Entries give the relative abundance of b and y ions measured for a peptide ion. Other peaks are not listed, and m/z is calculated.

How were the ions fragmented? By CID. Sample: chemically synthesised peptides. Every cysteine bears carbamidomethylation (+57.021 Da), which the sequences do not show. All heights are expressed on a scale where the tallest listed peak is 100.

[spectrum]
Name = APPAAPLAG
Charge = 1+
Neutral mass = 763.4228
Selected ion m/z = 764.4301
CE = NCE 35
m/z, I(rel), ion
689.398, 100, b8
408.224, 78, b5
357.213, 41, y4
618.361, 33, b7
596.340, 23, y7
337.187, 18, b4
428.250, 10, y5
266.150, 8, b3
693.393, 8, y8
505.277, 4, b6

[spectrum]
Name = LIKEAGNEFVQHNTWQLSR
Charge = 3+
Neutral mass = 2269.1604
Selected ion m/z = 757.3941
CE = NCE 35
m/z, I(rel), ion
958.456, 100, y16++
1022.503, 89, y17++
893.935, 75, y15++
858.416, 47, y14++
904.464, 19, y7
708.363, 17, y11++
484.313, 15, b4
521.265, 15, y8++
1041.522, 13, y8
790.421, 12, y6
740.881, 11, b13++
689.373, 8, y5
791.405, 8, b14++
829.905, 8, y13++
1169.581, 8, y9
555.350, 7, b5
683.859, 7, b12++
855.457, 7, b8
634.828, 5, y10++
1005.016, 5, b17++
503.294, 4, y4
585.294, 4, y9++
726.414, 4, b7
884.444, 4, b15++
948.474, 4, b16++
1002.525, 4, b9
1101.594, 4, b10
1229.652, 4, b11
262.151, 3, y2
355.270, 3, b3
375.235, 3, y3
612.372, 3, b6
772.884, 3, y12++
1048.532, 3, b18++
1268.649, 3, y10
615.330, 1, b11++
1079.045, 1, y18++

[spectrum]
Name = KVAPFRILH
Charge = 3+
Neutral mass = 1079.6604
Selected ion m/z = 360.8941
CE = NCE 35
m/z, I(rel), ion
476.790, 100, y8++
427.256, 94, y7++
391.737, 56, y6++
156.077, 31, y1
463.303, 25, b8++
350.219, 6, b6++

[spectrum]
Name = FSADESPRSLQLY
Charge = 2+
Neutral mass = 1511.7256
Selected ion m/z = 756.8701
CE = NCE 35
m/z, I(rel), ion
666.333, 100, b12++
876.494, 65, y7
609.791, 60, b11++
1218.575, 53, b11
639.820, 52, y11++
963.526, 50, y8
1090.516, 30, b10
734.299, 26, b7
1092.568, 25, y9
295.165, 19, y2
550.214, 15, b5
421.172, 14, b4
637.246, 13, b6
683.336, 13, y12++
1207.595, 10, y10
536.308, 8, y4
623.340, 7, y5
890.400, 7, b8
977.432, 7, b9
1278.632, 7, y11
438.751, 5, y7++
779.441, 5, y6
423.224, 4, y3
482.267, 4, y8++
545.762, 3, b10++
235.108, 2, b2
546.788, 2, y9++
604.301, 2, y10++
1331.659, 2, b12
306.145, 1, b3

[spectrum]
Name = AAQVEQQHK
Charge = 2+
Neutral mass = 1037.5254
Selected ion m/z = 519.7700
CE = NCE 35
m/z, I(rel), ion
448.733, 100, y7++
669.331, 97, y5
768.400, 95, y6
484.251, 50, y8++
271.140, 47, b3
499.251, 47, b5
540.289, 42, y4
892.427, 32, b8
370.208, 23, b4
412.230, 18, y3
284.172, 16, y2
627.310, 15, b6
896.458, 11, y7
384.704, 8, y6++
755.368, 8, b7
446.717, 5, b8++

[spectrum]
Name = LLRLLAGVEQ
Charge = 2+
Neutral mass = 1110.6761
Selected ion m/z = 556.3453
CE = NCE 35
m/z, I(rel), ion
836.572, 100, b8
965.614, 59, b9
680.482, 47, b6
609.445, 36, b5
503.246, 26, y5
276.119, 24, y2
432.209, 21, y4
483.311, 13, b9++
383.277, 10, b3
729.414, 8, y7
737.503, 8, b7
885.515, 7, y8
496.361, 5, b4
616.330, 4, y6
375.187, 3, y3
418.789, 3, b8++
227.175, 2, b2